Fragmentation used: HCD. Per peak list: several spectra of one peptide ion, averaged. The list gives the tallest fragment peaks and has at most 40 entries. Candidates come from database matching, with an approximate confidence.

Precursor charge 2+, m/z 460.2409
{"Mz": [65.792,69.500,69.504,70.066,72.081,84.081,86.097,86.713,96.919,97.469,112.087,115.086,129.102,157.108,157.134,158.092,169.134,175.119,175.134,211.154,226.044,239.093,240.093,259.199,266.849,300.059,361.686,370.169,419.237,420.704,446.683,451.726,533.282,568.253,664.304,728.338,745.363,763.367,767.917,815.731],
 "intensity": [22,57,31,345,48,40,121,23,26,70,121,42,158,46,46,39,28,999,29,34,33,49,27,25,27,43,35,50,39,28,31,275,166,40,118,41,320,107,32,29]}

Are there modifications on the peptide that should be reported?
None to report.

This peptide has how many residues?
Residues: 7.

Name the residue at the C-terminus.
Residue: arginine (R).

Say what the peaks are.
70.066	imm(P)
72.081	imm(V)
112.087	imm(R-NH3)
157.108	y1-H2O
158.092	y1-NH3
175.119	y1
370.169	y3-NH3
419.237	b3
451.726	parent-NH3^2
533.282	b4
664.304	y5
728.338	b6-NH3
745.363	b6
763.367	y6

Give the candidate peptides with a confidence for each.
- RVYNPDR	0.99

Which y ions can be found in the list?
y1, y5 and y6.

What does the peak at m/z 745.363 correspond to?
Identity of m/z 745.363: b6 - the first 6 residues (RVYNPD), charge 1+.

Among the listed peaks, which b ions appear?
b3, b4 and b6.

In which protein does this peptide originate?
Dimethyl sulfoxide reductase DmsA (dmsA, P18775), residues 113 to 119.